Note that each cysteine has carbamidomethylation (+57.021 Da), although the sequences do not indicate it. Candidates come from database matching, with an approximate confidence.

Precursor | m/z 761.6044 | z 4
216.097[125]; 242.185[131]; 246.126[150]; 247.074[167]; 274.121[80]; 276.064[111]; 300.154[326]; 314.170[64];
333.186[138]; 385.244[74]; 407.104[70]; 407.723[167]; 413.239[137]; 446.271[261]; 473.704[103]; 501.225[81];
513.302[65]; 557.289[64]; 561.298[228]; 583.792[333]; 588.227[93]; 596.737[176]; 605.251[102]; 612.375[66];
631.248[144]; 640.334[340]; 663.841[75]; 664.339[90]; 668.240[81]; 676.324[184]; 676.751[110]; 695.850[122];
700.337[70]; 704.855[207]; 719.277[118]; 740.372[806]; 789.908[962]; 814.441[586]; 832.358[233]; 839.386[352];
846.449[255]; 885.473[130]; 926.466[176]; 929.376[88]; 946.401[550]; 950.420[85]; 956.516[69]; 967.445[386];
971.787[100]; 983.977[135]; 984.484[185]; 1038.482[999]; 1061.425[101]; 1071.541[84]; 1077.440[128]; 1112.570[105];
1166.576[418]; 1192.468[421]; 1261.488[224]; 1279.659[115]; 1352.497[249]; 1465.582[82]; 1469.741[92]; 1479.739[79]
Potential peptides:
1) MDNSRDLNMDCIVAEIKAQYDDIASR - 99%
Chemical formula: C124H203N37O46S3; Calculated monoisotopic mass: 3042.3845 Da; Precursor error: +1.3 ppm; Explained intensity: 80%; Bond coverage: 19 of 25; Residues whose order the peaks leave open: M1-D2, N3-D6, A24-R26
Peak assignments:
* 242.185 = int(IK)
* 246.126 = int(CI-CO)
* 247.074 = b2
* 274.121 = int(CI)
* 276.064 = int(DC)
* 300.154 = int(VAE)
* 314.170 = int(AEI)
* 333.186 = y3
* 407.104 = int(MDC)
* 413.239 = int(IVAE)
* 446.271 = y4
* 473.704 = b8++
* 561.298 = y5
* 583.792 = y10++
* 588.227 = b10-NH3++
* 596.737 = b10++
* 640.334 = y11++
* 668.240 = b11-NH3++
* 676.324 = y6
* 676.751 = b11++
* 695.850 = y12-H2O++
* 704.855 = y12++
* 719.277 = b6
* 740.372 = y13++
* 789.908 = y14++
* 832.358 = b7
* 839.386 = y7
* 846.449 = y15++
* 926.466 = y16++
* 929.376 = b8-NH3
* 946.401 = b8
* 950.420 = y8-NH3
* 967.445 = y8
* 983.977 = y17++
* 984.484 = y17++ M+1
* 1038.482 = y9
* 1077.440 = b9
* 1166.576 = y10
* 1192.468 = b10
* 1279.659 = y11
* 1352.497 = b11
* 1465.582 = b12
* 1479.739 = y13
Apparently also in the isolation window: SQLGDRLNVEVDAAPTVDLNR, 3+, precursor 761.39. Ions: b2 216.097, b5 501.225, y7 814.441, y8 885.473, y9 956.516, y10 1071.541, b10 1112.570

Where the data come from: Species listed for the study: Homo sapiens and Mus musculus. The peptides come from proteins digested with trypsin. Source instrument: Q Exactive.